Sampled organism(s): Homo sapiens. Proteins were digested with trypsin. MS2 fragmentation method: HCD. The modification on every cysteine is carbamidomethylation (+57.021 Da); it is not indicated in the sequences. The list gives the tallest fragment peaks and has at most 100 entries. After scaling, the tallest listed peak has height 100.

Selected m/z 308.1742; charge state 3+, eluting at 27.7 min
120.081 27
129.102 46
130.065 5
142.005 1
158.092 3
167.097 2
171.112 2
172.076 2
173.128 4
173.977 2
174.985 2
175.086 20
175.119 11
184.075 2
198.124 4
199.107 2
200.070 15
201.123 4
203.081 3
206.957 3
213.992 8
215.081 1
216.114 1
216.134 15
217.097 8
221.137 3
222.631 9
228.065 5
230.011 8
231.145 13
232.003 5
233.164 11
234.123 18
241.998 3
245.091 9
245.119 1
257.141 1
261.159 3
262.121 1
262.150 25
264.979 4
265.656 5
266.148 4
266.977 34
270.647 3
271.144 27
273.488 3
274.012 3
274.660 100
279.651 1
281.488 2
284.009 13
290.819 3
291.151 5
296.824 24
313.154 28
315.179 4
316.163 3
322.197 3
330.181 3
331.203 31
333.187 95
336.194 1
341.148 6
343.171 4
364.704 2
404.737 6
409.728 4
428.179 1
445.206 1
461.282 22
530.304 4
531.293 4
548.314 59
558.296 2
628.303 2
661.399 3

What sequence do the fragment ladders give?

Charge 3+ and m/z 308.1742 put the neutral mass of the precursor at 921.501 Da.

From a start of water plus a proton (19.018), the y ions read from the C-terminal end:
y1 175.119: +156.101 = R
y2 262.150: +87.031 = S
y3 333.187: +71.037 = A
y4 461.282: +128.095 = K
y5 548.314: +87.032 = S
y6 661.399: +113.085 = L/I
Mass difference, last y ion to MH+: 261.11 = a gap (could be F + N, in either order)

Sequence with mass gaps: [261.11 Da]LSKASR. I and L are not distinguished.

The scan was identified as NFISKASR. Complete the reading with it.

The gap of 261.11 is NF, calculated 261.111.
The peptide's calculated mass is 921.503 Da.

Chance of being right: 0.99
Ion assignments: 175.119 -> y1 +R; 262.150 -> y2 +S; 333.187 -> y3 +A; 167.097 -> y3(2+); 461.282 -> y4 +K; 231.145 -> y4(2+); 548.314 -> y5 +S; 274.660 -> y5(2+); 661.399 -> y6 +I; 331.203 -> y6(2+); 221.137 -> y6(3+); 404.737 -> y7(2+) +F; 262.121 -> b2 +NF; 158.092 -> y1-17; 315.179 -> y3-18; 316.163 -> y3-17; 222.631 -> y4-17(2+); 530.304 -> y5-18; 265.656 -> y5-18(2+); 266.148 -> y5-17(2+); 322.197 -> y6-18(2+); 245.091 -> b2-17; 445.206 -> b4-17; 234.123 -> a2; 173.128 -> int. IS-28; 198.124 -> int. SK-18; 201.123 -> int. IS; 216.134 -> int. SK; 233.164 -> int. FI-28; 261.159 -> int. FI; 120.081 -> imm. F